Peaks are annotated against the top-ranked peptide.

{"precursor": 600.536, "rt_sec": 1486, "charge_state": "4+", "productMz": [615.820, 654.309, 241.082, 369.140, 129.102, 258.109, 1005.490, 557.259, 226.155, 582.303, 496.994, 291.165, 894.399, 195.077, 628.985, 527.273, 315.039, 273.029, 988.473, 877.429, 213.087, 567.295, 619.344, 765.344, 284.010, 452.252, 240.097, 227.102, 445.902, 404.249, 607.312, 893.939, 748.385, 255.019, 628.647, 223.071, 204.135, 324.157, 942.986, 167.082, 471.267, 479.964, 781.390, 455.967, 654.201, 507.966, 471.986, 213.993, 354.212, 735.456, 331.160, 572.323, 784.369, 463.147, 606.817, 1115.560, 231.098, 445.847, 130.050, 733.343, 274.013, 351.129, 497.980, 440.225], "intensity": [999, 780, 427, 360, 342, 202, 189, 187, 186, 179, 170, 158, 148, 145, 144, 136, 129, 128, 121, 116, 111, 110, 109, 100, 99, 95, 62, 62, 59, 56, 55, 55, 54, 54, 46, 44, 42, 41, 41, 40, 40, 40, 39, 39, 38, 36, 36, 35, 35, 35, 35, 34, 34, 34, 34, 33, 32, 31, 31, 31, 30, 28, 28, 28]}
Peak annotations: 129.102 (y(1)-H2O), 204.135 (y(2)), 213.087 (int. DP), 226.155 (int. PK), 227.102 (int. EP), 231.098 (a(2)), 240.097 (int. EQ-H2O), 241.082 (b(2)-H2O), 258.109 (int. EQ), 291.165 (y(3)), 324.157 (int. EPP), 331.160 (int. KSD), 354.212 (int. PKQ), 369.140 (b(3)-H2O), 404.249 (y(4)), 452.252 (int. PPEK), 557.259 (int. PEKSD), 567.295 (y(10)++), 606.817 (y(11)-H2O++), 607.312 (y(11)-NH3++), 615.820 (y(11)++), 619.344 (y(6)), 628.647 (y(17)+++), 654.309 (int. PPEKSD), 748.385 (y(7)), 877.429 (y(8)), 893.939 (y(16)++), 988.473 (y(9)-NH3), 1005.490 (y(9)), 1115.560 (y(10)-H2O)
Interpretation: EEQEPPEKSDPKQEESQISGK
Match probability: 98%
Mods: none | Formula: C99H159N27O42 | Monoisotopic mass: 2398.1136 Da | Share of listed intensity explained: 69% | Bond coverage: 11 of 20 | Source protein: Sperm surface protein Sp17 (SPA17, Q15506) | Observed mass: 2398.115 Da

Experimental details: Sample species: Homo sapiens. The spectra were recorded with HCD fragmentation.